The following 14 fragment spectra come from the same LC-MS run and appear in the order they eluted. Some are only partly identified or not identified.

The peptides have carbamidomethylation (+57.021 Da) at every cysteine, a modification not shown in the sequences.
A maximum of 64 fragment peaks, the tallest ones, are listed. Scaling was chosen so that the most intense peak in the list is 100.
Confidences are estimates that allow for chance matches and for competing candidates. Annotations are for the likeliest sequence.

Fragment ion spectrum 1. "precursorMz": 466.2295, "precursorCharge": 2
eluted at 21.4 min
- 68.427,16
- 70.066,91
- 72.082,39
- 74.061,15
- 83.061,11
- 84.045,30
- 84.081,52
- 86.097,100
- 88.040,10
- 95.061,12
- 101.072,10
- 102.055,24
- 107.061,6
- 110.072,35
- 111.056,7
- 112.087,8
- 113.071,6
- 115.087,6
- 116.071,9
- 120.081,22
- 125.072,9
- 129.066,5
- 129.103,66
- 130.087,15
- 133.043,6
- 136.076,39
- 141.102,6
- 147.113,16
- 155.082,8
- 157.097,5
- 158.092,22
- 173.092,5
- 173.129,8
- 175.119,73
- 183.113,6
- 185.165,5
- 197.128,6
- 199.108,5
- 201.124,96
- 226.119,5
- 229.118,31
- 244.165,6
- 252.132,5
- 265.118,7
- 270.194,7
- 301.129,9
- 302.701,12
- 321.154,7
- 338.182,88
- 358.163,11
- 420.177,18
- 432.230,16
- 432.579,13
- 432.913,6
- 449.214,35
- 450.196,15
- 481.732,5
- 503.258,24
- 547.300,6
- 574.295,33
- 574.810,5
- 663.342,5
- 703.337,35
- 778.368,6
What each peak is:
175.119 y1 +R
503.258 y5
252.132 y5++
574.295 y6 +A
703.337 y7 +E
229.118 b2 +DL
358.163 b3 +E
158.092 y1-NH3
88.040 a1
201.124 a2
84.045 immonium E-H2O
86.097 immonium L/I
102.055 immonium E
112.087 immonium R-NH3
Match: DLEAAGAER
Posterior probability: 0.98
Chemical formula: C37H62N12O16
Stretches of unproven order: D1-L2, A5-E8

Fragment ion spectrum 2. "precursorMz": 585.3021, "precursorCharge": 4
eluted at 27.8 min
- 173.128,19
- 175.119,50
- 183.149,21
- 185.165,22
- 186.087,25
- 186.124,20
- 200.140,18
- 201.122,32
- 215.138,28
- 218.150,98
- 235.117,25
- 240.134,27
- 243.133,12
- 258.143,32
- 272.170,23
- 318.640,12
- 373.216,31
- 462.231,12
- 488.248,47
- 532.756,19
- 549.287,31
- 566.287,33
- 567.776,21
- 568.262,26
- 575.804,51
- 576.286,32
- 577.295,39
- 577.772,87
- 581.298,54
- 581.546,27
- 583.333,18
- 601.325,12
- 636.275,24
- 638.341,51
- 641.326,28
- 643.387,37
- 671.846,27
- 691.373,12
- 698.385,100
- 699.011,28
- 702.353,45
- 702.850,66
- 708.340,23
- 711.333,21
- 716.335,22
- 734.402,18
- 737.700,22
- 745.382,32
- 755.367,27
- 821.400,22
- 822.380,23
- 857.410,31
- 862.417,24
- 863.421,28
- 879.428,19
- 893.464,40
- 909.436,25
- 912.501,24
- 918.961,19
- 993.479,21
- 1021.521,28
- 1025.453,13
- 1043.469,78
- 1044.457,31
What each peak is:
175.119 y1 +R
272.170 y2 +P
373.216 y3 +T
488.248 y4 +D
601.325 y5 +L
698.385 y6 +P
912.501 y8 +TL
186.087 b2 +AN
532.756 b9++
755.367 b13-H2O++
Match: ANYEQSKKDPHQTLPLDTPR
Posterior probability: 0.90
Chemical formula: C101H160N30O34
Stretches of unproven order: A1-N2, Y3-D9, P10-Q12, T13-L14

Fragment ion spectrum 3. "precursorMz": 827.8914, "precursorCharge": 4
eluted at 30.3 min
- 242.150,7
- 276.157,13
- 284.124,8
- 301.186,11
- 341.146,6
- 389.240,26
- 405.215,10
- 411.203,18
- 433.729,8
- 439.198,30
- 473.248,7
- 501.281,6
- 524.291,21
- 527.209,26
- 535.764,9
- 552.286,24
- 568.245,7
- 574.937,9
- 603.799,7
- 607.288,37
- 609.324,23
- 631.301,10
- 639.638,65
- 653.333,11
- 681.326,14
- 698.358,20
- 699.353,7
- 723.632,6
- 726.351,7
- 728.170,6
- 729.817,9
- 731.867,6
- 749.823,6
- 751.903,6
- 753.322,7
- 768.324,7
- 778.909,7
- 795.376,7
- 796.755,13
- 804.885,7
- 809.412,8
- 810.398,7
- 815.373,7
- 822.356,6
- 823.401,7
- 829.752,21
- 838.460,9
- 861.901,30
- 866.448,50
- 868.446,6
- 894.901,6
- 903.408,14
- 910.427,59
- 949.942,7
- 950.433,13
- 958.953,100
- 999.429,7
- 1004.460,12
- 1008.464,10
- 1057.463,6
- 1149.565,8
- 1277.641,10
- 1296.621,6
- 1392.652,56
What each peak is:
301.186 y3 +PGK
631.301 y7
535.764 y11++
1296.621 y13 +PE
861.901 y17++
574.937 y17+++
910.427 y18++ +P
607.288 y18+++
958.953 y19++ +P
639.638 y19+++
473.248 b5
698.358 b7 +PQ
866.448 b9 +PA
433.729 b9++
1149.565 b12 +PAD
603.799 b13++ +G
1392.652 b15 +AD
949.942 y19-H2O++
950.433 y19-NH3++
552.286 b6-H2O
681.326 b7-NH3
838.460 a9
284.124 internal PAD
341.146 internal PADG
527.209 internal PADGAD
Match: ASASRPQPAPADGADPPPAEEPEARPDGEGSPGK
Posterior probability: 0.90
Chemical formula: C138H214N42O53
Stretches of unproven order: A1-R5, P6-Q7, P8-A9, P10-D12, A14-D15, P18-E21, P22-E23, A24-D27, G28-S31, P32-K34

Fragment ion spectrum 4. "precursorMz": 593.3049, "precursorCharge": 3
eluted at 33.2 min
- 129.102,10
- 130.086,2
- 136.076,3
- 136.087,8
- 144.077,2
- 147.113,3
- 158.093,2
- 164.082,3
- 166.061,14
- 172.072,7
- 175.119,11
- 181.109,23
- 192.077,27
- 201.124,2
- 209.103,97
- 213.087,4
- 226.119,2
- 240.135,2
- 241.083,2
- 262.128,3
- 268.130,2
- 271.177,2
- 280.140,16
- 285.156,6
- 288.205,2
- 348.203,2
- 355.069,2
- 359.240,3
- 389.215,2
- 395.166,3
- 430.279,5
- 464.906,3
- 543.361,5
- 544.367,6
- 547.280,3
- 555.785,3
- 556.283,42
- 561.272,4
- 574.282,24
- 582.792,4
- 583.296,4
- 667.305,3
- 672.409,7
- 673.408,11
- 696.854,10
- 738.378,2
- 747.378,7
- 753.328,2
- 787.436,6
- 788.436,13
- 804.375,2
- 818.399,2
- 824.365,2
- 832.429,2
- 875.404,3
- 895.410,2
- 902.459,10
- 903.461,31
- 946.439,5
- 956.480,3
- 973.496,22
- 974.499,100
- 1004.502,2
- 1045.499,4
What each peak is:
147.113 y1 +K
389.215 y3 +NQ
667.305 y5 +YD
875.404 y7 +AH
946.439 y8 +A
1045.499 y9 +V
696.854 y12++ +PLH
747.378 y13++ +T
832.429 y15++ +GL
172.072 b2 +NG
285.156 b3 +L
129.102 y1-H2O
130.086 y1-NH3
738.378 y13-H2O++
268.130 b3-NH3
144.077 a2
136.076 immonium Y
Match: NGLTPLHVAAHYDNQK
Posterior probability: 0.90
Chemical formula: C78H120N24O24
Stretches of unproven order: P5-H7, A10-H11, Y12-D13, N14-Q15

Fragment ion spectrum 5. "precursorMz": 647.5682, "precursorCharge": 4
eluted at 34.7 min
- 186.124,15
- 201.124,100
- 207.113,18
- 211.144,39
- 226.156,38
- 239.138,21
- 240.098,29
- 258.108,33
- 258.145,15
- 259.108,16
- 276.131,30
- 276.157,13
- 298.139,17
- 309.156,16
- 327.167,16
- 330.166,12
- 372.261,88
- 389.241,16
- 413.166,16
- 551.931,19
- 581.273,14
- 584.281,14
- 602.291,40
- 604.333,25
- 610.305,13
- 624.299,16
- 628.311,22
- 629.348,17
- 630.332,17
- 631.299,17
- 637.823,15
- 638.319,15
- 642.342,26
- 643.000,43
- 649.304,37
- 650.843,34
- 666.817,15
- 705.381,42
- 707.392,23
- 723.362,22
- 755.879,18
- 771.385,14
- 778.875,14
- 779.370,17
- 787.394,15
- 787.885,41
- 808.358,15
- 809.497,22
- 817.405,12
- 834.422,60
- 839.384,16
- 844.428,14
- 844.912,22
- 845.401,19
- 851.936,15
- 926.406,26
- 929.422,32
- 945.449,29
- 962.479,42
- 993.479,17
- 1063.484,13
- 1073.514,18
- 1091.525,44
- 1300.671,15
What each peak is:
372.261 y3 +PKK
809.497 y7
1300.671 y12
650.843 y12++
707.392 y13++ +I
787.394 y14++ +C
844.912 y15++ +D
993.479 y18++ +PAE
771.385 y22+++
276.131 b2 +FQ
602.291 b6
778.875 y14-NH3++
259.108 b2-NH3
584.281 b6-H2O
298.139 internal PAE
327.167 internal PASA
413.166 internal PAED
779.370 y14-NH3++ isotope
Match: FQPASAPAEDCISSSTEPKPDPKK
Posterior probability: 0.90
Chemical formula: C111H175N29O40S
Stretches of unproven order: F1-Q2, P3-A6, P7-E9, S13-E17, P18-D21, P22-K24

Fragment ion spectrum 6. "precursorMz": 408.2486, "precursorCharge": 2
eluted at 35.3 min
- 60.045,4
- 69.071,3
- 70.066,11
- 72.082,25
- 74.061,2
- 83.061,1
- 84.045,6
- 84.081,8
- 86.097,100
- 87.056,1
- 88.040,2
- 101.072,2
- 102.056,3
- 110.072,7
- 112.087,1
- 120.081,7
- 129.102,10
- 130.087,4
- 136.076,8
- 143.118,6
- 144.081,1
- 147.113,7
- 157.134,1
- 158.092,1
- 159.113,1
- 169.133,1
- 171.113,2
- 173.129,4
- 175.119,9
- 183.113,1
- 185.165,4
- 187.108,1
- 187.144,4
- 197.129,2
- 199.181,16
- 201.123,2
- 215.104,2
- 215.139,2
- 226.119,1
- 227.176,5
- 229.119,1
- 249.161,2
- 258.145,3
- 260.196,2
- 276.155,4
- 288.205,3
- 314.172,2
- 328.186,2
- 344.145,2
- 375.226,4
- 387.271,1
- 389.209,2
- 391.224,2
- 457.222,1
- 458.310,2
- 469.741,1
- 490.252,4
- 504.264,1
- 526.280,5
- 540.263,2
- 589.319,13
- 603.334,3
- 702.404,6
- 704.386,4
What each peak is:
147.113 y1 +K
276.155 y2 +E
375.226 y3 +V
490.252 y4 +D
589.319 y5 +V
702.404 y6 +L
227.176 b2 +IL
129.102 y1-H2O
130.087 y1-NH3
258.145 y2-H2O
199.181 a2
187.108 internal VD-CO
201.123 internal VE-CO
215.104 internal VD
229.119 internal VE
314.172 internal VDV
328.186 internal LVD
344.145 internal DVE
72.082 immonium V
84.045 immonium E-H2O
84.081 immonium K-NH3
86.097 immonium L/I
88.040 immonium D
102.056 immonium E
Match: ILVDVEK
Posterior probability: 0.99
Chemical formula: C37H66N8O12
Stretches of unproven order: none

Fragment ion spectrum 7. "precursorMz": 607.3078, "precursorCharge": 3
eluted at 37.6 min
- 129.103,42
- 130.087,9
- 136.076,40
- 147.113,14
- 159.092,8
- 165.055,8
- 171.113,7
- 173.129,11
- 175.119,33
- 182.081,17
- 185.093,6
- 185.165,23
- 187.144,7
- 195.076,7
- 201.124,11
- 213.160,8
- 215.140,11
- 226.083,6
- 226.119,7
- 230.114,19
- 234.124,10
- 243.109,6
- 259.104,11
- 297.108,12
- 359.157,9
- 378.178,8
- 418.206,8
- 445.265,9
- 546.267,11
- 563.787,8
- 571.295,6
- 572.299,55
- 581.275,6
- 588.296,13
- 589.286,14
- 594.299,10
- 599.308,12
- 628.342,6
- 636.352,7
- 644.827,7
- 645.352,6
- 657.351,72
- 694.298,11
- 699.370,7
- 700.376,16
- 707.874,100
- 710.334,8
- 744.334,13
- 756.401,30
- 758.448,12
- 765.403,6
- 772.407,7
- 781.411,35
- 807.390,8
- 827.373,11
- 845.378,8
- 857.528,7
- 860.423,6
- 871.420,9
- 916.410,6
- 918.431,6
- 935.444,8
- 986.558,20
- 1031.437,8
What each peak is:
175.119 y1 +R
445.265 y3 +NR
572.299 y10++
657.351 y12++ +VA
707.874 y13++ +T
781.411 y14++ +F
259.104 b3 +GSN
744.334 y6-NH3
563.787 y10-NH3++
599.308 y11-NH3++
772.407 y14-H2O++
Match: GSNFTVAPSVVNSDNRR
Posterior probability: 0.90
Chemical formula: C75H122N26O27
Stretches of unproven order: G1-N3, V6-A7, P8-D14, N15-R16

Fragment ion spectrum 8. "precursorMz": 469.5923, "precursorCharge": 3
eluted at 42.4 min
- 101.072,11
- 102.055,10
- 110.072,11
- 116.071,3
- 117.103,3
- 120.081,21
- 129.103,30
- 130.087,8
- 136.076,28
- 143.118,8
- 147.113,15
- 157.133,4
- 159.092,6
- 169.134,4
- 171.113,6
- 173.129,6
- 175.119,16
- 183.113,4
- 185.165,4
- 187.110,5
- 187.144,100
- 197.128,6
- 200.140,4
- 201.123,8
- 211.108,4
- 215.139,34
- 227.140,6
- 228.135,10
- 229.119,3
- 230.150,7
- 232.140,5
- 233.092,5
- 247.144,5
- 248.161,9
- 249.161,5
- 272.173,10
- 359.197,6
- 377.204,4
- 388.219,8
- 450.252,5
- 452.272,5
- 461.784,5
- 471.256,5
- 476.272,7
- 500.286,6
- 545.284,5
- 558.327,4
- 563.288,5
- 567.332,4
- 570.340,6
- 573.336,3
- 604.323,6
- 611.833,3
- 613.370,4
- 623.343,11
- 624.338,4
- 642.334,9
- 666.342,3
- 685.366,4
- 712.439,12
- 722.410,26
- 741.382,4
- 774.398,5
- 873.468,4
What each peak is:
175.119 y1 +R
272.173 y2 +P
359.197 y3 +S
545.284 y4 +W
642.334 y5 +P
567.332 b5
157.133 a2
102.055 immonium E
159.092 immonium W
Match: ALREPPTPWSPR
Posterior probability: 0.90
Chemical formula: C64H99N19O17
Stretches of unproven order: A1-P5, P6-T7
Likely interfering peptide: TIVFVETK (2+), giving y1 147.113, b2 215.139, y2 248.161, y3 377.204, y4 476.272, y5 623.343, y6 722.410

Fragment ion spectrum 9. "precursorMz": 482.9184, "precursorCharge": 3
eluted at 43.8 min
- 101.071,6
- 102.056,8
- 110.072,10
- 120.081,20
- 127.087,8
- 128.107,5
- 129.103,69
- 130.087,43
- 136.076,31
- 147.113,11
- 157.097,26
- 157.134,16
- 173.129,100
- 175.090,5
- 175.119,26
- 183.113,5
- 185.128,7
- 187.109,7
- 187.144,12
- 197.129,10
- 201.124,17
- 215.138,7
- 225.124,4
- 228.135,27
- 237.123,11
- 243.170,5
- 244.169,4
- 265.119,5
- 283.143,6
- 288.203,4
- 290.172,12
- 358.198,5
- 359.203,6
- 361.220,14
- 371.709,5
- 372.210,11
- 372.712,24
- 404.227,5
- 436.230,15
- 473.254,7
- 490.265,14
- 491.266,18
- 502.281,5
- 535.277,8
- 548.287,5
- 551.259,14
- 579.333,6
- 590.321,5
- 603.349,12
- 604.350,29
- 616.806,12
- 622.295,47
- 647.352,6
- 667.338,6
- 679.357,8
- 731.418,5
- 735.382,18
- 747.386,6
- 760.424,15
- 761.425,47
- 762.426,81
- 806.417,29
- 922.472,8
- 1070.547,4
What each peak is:
175.119 y1 +R
288.203 y2 +L
679.357 y5 +NYN
404.227 y6++ +K
922.472 y7 +D
535.277 y8++ +F
616.806 y9++ +Y
667.338 y10++ +T
215.138 b2 +IT
548.287 y4-NH3
197.129 b2-H2O
622.295 b5-H2O
187.144 a2
120.081 immonium F
136.076 immonium Y
Match: ITYFDKNYNLR
Posterior probability: 0.99
Chemical formula: C67H99N17O19
Stretches of unproven order: N7-N9

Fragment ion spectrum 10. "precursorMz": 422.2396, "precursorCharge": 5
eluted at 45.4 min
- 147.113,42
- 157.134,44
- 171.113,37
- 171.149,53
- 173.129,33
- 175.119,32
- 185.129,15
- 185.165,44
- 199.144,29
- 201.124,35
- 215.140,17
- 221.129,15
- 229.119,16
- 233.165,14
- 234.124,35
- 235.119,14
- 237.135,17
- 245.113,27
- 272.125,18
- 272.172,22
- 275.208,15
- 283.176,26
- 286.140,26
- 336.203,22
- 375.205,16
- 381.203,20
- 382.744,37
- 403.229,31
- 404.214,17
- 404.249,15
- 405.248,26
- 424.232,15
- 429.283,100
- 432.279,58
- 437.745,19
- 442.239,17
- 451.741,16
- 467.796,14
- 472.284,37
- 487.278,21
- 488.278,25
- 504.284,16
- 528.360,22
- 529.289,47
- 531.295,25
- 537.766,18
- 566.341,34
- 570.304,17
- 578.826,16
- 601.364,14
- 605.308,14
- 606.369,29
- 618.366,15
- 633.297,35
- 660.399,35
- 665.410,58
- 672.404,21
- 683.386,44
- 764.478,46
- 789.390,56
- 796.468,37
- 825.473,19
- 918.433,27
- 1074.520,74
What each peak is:
147.113 y1 +K
275.208 y2 +K
429.283 y4 +PG
566.341 y5 +H
665.410 y6 +V
764.478 y7 +V
382.744 y7++
432.279 y8++ +V
467.796 y9++ +A
272.125 b3 +GVD
789.390 b7
451.741 b8++ +L
1074.520 b10 +GD
537.766 b10++
283.176 internal PGK
286.140 internal LGD
336.203 internal VVH
Match: GVDRTPYLGDVAVVVHPGKK
Posterior probability: 0.99
Chemical formula: C95H155N27O27
Stretches of unproven order: G1-D3, R4-Y7, G9-D10, P17-G18

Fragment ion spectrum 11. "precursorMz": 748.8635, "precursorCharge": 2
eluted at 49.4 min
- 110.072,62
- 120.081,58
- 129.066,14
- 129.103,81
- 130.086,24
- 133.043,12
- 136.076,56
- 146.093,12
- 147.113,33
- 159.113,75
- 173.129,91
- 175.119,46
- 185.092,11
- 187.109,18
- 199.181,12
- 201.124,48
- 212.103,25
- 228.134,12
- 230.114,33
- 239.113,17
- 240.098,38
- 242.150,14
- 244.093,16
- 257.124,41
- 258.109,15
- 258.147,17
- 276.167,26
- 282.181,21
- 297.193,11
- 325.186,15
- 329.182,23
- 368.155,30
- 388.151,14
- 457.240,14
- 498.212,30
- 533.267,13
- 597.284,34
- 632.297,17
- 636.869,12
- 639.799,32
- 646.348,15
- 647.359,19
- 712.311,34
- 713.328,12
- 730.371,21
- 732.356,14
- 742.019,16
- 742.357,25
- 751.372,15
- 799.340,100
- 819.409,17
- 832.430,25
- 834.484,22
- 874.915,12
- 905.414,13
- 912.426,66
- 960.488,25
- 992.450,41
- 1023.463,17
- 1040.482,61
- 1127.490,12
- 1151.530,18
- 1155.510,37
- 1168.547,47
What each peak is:
175.119 y1 +R
498.212 y3 +CY
597.284 y4 +V
712.311 y5 +D
799.340 y6 +S
912.426 y7 +L
1040.482 y8 +Q
1168.547 y9 +Q
201.124 b2 +SL
329.182 b3 +Q
457.240 b4 +Q
1023.463 y8-NH3
1151.530 y9-NH3
639.799 y10-H2O++
173.129 a2
133.043 immonium C(cam)
136.076 immonium Y
Match: SLQQQLSDVCYR
Posterior probability: 0.99
Chemical formula: C62H101N19O22S
Stretches of unproven order: S1-L2, C10-Y11

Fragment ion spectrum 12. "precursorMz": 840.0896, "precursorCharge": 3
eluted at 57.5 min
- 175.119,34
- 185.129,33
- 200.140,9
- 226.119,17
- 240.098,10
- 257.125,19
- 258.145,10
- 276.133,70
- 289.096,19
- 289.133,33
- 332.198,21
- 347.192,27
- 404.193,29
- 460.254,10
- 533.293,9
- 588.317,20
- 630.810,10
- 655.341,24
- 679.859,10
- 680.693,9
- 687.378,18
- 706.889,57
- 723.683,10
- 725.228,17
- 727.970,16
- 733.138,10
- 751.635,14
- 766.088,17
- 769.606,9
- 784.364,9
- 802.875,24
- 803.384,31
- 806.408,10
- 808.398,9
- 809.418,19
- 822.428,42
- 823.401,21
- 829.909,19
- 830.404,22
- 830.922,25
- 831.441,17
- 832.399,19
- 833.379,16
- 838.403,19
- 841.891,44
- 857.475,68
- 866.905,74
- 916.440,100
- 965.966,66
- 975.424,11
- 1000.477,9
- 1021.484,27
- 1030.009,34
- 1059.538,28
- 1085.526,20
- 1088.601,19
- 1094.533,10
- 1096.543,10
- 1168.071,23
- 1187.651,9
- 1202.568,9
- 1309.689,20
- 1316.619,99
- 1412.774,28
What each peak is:
347.192 y3 +AEK
533.293 y5 +SV
857.475 y8 +PNL
1059.538 y10 +SD
1316.619 y12 +PC
802.875 y14++ +CK
838.403 y15++ +A
866.905 y16++ +G
916.440 y17++ +V
965.966 y18++ +V
1030.009 y19++ +Q
185.129 b2 +AL
332.198 b3 +F
460.254 b4 +Q
588.317 b5 +Q
687.378 b6 +V
258.145 y2-H2O
1021.484 y19-NH3++
1085.526 y20-NH3++
257.125 internal QQ
276.133 internal FQ
289.096 internal GAC
289.133 internal CK
404.193 internal FQQ
Match: ALFQQVVGACKPCSDPNLSVAEK
Posterior probability: 0.99
Chemical formula: C108H176N30O35S2
Stretches of unproven order: A1-L2, C10-K11, P12-C13, S14-D15, P16-L18, S19-V20, A21-K23

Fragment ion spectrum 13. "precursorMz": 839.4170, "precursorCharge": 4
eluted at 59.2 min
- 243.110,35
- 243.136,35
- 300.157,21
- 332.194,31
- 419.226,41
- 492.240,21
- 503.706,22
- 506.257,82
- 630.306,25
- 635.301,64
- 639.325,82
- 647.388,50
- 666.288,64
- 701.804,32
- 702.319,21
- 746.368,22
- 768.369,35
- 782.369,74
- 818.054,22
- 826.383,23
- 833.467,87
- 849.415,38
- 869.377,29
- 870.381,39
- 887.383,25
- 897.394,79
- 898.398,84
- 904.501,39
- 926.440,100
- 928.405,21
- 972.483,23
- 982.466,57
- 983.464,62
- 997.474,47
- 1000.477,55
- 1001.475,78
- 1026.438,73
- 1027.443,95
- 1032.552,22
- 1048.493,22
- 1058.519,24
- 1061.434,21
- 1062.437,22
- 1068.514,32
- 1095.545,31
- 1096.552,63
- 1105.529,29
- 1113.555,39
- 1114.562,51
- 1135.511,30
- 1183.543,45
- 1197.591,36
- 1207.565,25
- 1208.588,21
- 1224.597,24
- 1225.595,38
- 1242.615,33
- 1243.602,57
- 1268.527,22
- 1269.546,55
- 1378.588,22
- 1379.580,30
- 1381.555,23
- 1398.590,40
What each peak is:
647.388 y6
833.467 y7 +W
904.501 y8 +A
1032.552 y9 +Q
1207.565 b11
1048.493 b18++
Match: LIQSHPESAEDLQEKCTELNQAWSSLGKR
Posterior probability: 0.60
Could also be: anything else (prob. 0.40)

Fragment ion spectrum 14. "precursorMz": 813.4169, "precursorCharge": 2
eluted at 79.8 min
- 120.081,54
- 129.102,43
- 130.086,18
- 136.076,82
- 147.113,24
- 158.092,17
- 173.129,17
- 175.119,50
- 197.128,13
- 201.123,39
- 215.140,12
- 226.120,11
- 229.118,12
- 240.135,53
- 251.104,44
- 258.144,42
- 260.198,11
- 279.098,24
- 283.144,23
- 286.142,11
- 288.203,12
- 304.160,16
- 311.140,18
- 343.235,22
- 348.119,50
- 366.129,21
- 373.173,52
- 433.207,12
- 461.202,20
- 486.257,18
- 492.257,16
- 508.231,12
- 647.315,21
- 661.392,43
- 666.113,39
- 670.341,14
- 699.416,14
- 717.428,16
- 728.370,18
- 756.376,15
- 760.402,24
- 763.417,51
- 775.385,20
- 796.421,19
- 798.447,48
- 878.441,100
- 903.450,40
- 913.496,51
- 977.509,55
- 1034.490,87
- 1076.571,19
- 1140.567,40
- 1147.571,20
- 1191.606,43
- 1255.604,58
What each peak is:
175.119 y1 +R
492.257 y4 +LM[Oxidation]G
763.417 y7 +SAL
878.441 y8 +D
977.509 y9 +V
1140.567 y10 +Y
1255.604 y11 +D
201.123 b2 +IS
258.144 b3 +G
486.257 b5 +LD
158.092 y1-NH3
699.416 y7-CH4SO
1076.571 y10-CH4SO
1191.606 y11-CH4SO
240.135 b3-H2O
173.129 a2
286.142 internal GLD
373.173 internal SGLD
136.076 immonium Y
Match: ISGLDYVDSALLM[Oxidation]GR
Posterior probability: 0.99
Chemical formula: C70H116N18O24S
Stretches of unproven order: I1-S2, S9-L11, L12-G14

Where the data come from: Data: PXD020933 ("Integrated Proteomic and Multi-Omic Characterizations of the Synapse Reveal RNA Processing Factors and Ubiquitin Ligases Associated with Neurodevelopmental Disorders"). The study's record names Homo sapiens and Mus musculus. The study maps the composition of the excitatory synapse by proteomics of postsynaptic density (PSD) preparations from human iPSC-derived induced neurons and third-trimester fetal human cortex. It also maps the interactors of the neurodevelopmental disorder proteins CUL3 and DDX3X by immunoprecipitation from adult mouse cortex, with IgG as control. PSD fractionation (sucrose/Triton/deoxycholate) or antibody immunoprecipitation from cortex lysate; SDS-PAGE, gel slices trypsin-digested, peptides extracted, stage-tip desalting; nanoLC (EASY-nLC1200) on Q Exactive Plus Orbitrap. Experimental condition: strain: hiPSC-derived induced neurons; material: induced neurons; time: 3 weeks; extract: postsynaptic density fraction. Digestion protease: trypsin. Note that fragmentation was by HCD.